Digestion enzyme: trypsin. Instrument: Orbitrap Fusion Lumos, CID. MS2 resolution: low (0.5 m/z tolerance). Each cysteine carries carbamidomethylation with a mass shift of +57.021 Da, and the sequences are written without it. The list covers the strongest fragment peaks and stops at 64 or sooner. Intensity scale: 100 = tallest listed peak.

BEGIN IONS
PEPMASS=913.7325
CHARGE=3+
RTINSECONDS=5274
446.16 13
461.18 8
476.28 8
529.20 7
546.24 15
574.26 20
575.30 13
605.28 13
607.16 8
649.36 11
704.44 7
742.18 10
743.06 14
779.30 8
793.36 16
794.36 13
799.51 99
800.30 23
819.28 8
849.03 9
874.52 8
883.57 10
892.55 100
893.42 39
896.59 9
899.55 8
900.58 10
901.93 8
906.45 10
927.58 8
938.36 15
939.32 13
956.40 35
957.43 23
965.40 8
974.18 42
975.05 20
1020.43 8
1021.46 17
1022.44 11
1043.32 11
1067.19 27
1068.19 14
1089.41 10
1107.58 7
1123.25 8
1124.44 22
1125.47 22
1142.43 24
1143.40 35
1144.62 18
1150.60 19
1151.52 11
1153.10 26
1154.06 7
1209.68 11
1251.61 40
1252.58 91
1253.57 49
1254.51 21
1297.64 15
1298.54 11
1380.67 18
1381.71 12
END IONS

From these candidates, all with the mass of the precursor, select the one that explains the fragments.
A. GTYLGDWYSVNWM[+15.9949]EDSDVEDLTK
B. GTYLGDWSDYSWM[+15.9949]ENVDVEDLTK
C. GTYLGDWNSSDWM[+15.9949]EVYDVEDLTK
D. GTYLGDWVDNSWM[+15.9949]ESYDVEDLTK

A = GTYLGDWYSVNWM[+15.9949]EDSDVEDLTK. Match counts for b and y ions: 24 for A, 11 for B, 11 for C and 12 for D.

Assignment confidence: confident
Identified fragments:
- 476.28: y4
- 605.28: y5
- 704.44: y6
- 819.28: y7
- 906.45: y8
- 1021.46: y9
- 1150.60: y10
- 1297.64: y11
- 649.36: y11^2
- 742.18: y12^2
- 799.51: y13^2
- 849.03: y14^2
- 892.55: y15^2
- 974.18: y16^2
- 1067.19: y17^2
- 1153.10: y19^2
- 1209.68: y20^2
- 607.16: b6
- 793.36: b7
- 956.40: b8
- 1043.32: b9
- 1142.43: b10
- 883.57: y15-H2O^2
- 938.36: b8-H2O
- 1124.44: y18^2 or b10-H2O
- 957.43: b8 13C
- 1022.44: y9 13C
- 1151.52: y10 13C
- 1298.54: y11 13C